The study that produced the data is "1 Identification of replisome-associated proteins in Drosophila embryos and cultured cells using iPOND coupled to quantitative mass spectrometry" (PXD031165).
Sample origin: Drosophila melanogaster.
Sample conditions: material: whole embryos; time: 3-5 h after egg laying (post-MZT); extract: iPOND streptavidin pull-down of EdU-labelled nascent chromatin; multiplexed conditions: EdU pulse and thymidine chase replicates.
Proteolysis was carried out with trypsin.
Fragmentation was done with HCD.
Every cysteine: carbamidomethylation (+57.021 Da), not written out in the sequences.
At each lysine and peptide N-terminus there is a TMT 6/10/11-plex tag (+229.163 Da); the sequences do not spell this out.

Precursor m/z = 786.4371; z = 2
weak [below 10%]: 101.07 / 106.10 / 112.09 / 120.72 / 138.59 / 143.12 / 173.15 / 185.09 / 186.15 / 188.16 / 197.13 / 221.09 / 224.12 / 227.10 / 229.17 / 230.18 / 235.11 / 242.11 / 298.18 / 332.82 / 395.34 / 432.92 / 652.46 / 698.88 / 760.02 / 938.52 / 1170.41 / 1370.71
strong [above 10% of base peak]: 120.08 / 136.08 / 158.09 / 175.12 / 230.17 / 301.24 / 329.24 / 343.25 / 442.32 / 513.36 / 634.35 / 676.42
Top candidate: VIAYFDGTTLSR (secure, 99%)
Formula: C69[13C]4H115N16[15N]O21
Calculated mass: 1570.8558 Da
Precursor error: +2.4 ppm
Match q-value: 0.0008
Source protein: Histone-lysine N-methyltransferase eggless (egg, Q32KD2)
Residues: 536-547
Taxon: Drosophila melanogaster
Order not fixed by the main ion series: F5-D6, G7-S11
Matched peaks: 112.09 imm. R-NH3, 120.08 imm. F, 136.08 imm. Y, 158.09 y1-NH3, 175.12 y1, 230.17 tag ion, 235.11 internal AY, 301.24 a1, 329.24 b1, 442.32 b2, 513.36 b3, 634.35 y6, 676.42 b4, 938.52 b6